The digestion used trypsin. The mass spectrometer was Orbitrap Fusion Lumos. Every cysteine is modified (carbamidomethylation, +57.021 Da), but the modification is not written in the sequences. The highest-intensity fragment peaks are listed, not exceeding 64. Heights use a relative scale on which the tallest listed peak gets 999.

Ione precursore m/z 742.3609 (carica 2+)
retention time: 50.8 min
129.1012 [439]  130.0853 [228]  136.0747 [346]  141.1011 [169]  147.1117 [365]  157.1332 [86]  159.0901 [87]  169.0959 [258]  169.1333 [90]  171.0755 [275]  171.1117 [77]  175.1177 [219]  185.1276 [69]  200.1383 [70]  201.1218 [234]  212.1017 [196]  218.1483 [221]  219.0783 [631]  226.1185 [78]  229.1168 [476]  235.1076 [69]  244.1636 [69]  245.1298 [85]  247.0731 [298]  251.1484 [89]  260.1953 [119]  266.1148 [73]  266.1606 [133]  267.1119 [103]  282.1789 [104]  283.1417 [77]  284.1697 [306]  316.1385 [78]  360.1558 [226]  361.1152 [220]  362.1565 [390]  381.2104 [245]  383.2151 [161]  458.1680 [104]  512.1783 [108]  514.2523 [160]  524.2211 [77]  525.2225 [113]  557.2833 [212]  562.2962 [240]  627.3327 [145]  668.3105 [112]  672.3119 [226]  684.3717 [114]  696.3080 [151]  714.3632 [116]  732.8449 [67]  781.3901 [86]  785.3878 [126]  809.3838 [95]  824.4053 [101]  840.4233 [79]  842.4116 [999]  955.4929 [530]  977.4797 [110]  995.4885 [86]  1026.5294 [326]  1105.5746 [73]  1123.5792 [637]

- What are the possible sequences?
  DMNPALGIDCLHK (confidence 0.99)

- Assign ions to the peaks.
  {"147.1117": "y1", "284.1697": "y2", "557.2833": "y4", "672.3119": "y5", "785.3878": "y6", "842.4116": "y7", "955.4929": "y8", "1026.5294": "y9", "1123.5792": "y10", "562.2962": "y10^2", "247.0731": "b2", "361.1152": "b3", "458.1680": "b4", "129.1012": "y1-H2O", "130.0853": "y1-NH3", "266.1606": "y2-H2O", "824.4053": "y7-H2O", "1105.5746": "y10-H2O", "512.1783": "b5-NH3", "219.0783": "a2", "141.1011": "PA-CO internal", "157.1332": "AL-CO internal", "169.0959": "PA internal", "171.1117": "LG internal", "185.1276": "AL internal", "201.1218": "ID-CO internal", "212.1017": "NP internal", "229.1168": "ID internal", "251.1484": "LH internal", "282.1789": "PAL internal"}

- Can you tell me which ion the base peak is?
  m/z 842.4116 is identified as y7, representing the last 7 residues (GIDCLHK), charge 1+.